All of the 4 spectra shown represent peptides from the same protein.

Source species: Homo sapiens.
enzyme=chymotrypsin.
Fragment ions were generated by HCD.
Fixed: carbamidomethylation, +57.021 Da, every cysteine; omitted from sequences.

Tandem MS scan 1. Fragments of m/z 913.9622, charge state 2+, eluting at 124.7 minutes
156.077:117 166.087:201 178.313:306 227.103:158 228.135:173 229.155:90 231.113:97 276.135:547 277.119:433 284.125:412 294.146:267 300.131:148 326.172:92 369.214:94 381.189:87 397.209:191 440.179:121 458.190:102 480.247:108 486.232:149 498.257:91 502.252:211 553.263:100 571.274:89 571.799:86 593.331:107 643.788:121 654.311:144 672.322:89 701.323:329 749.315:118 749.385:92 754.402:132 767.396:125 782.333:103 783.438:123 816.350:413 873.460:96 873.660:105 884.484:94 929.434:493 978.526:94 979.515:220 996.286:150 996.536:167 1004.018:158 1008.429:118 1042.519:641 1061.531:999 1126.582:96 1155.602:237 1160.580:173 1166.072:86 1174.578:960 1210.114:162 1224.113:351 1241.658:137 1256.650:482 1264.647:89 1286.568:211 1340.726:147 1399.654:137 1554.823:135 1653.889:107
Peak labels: 156.077: y1 +H, 300.131: y3 +GS, 486.232: y5 +SV, 701.323: y8 +GSA, 816.350: y9 +D, 929.434: y10 +L, 1042.519: y11 +L, 1155.602: y12 +I, 1256.650: y13 +T, 458.190: b5, 571.274: b6 +I, 672.322: b7 +T, 381.189: y4-H2O, 440.179: b5-H2O, 553.263: b6-H2O, 654.311: b7-H2O, 767.396: b8-H2O, 284.125: int PAD, 397.209: int PADI, 498.257: int PADIT
First choice: SSPADITILLDGSASVGSH (0.99)

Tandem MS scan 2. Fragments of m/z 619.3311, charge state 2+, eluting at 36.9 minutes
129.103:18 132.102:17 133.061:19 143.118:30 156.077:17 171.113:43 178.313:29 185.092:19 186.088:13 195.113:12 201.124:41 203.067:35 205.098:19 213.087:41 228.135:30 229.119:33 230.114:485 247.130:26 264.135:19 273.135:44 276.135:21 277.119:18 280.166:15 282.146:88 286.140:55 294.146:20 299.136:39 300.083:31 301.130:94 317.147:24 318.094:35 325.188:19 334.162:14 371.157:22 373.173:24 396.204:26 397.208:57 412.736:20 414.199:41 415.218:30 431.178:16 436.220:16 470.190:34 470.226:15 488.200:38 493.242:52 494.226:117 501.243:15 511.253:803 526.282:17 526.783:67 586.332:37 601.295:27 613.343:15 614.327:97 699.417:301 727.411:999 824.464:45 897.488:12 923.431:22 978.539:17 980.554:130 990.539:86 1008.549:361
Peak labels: 133.061: y1 +N, 230.114: y2 +P, 317.147: y3 +S, 414.199: y4 +P, 511.253: y5 +P, 501.243: b4, 614.327: b5 +L, 727.411: b6 +L, 824.464: b7 +P, 412.736: b7++, 1008.549: b9 +PS, 213.087: y2-NH3, 299.136: y3-H2O, 493.242: y5-H2O, 494.226: y5-NH3, 990.539: b9-H2O, 586.332: a5, 699.417: a6, 980.554: a9, 185.092: int PS, 195.113: int PP, 264.135: int PPS-H2O, 282.146: int PPS
First choice: TRDQLLPPSPN (0.99)

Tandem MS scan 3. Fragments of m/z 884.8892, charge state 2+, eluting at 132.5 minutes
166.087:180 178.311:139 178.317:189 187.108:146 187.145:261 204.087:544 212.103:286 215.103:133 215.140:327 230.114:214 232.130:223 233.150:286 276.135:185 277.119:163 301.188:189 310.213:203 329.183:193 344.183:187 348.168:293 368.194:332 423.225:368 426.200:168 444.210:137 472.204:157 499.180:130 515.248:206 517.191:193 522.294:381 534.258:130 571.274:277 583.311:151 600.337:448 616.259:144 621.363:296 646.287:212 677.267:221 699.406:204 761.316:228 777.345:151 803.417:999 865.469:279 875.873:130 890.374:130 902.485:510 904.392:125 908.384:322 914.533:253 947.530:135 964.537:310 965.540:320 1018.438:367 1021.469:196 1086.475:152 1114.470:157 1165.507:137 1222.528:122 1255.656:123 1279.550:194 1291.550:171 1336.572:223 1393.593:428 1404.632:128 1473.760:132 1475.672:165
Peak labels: 232.130: y2 +VN, 230.114: b3 +ASA, 329.183: b4 +V, 444.210: b5 +D, 515.248: b6 +A, 646.287: b7 +M, 761.316: b8 +D, 908.384: b9 +F, 1021.469: b10 +I, 215.103: y2-NH3, 616.259: y6-H2O, 212.103: b3-H2O, 426.200: b5-H2O, 890.374: b9-H2O, 301.188: a4
First choice: ASAVDAMDFINDATDVN (0.99)

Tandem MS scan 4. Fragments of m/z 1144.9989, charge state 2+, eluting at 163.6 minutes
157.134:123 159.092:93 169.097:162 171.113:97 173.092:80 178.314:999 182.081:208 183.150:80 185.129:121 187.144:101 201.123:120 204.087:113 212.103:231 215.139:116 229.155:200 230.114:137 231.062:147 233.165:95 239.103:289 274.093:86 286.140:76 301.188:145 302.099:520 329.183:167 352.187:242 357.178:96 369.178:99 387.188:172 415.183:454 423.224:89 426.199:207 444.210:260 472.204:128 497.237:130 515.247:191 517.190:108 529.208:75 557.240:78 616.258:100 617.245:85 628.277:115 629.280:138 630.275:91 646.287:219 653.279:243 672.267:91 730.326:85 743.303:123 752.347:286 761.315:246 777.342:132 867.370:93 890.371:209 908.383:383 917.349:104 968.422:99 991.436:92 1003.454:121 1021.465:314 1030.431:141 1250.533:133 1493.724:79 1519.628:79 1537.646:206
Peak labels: 182.081: y1 +Y, 239.103: y2 +G, 352.187: y3 +L, 423.224: y4 +A, 653.279: y6 +N(deam)D, 752.347: y7 +V, 867.370: y8 +D, 968.422: y9 +T, 230.114: b3 +ASA, 329.183: b4 +V, 444.210: b5 +D, 515.247: b6 +A, 646.287: b7 +M, 761.315: b8 +D, 908.383: b9 +F, 1021.465: b10 +I, 1250.533: b12 +ND, 1537.646: b15 +ATD, 212.103: b3-H2O, 426.199: b5-H2O, 497.237: b6-H2O, 628.277: b7-H2O, 743.303: b8-H2O, 890.371: b9-H2O, 1003.454: b10-H2O, 1519.628: b15-H2O, 301.188: a4, 157.134: int AL-CO, 171.113: int AV, 173.092: int AT, 185.129: int AL, 231.062: int N(deam)D, 286.140: int AVD, 302.099: int N(deam)DA, 357.178: int AVDA, 387.188: int ATDV, 415.183: int N(deam)DAL
First choice: ASAVDAMDFINDATDVN(deam)DALGY (0.98)

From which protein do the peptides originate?
Collagen alpha-1(VI) chain (COL6A1, P12109).

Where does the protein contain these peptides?
TRDQLLPPSPN (710-720), SSPADITILLDGSASVGSH (825-843), ASAVDAMDFINDATDVN (901-917), ASAVDAMDFINDATDVNDALGY (901-922).

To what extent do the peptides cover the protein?
A total of 52 of 1028 residues (5%).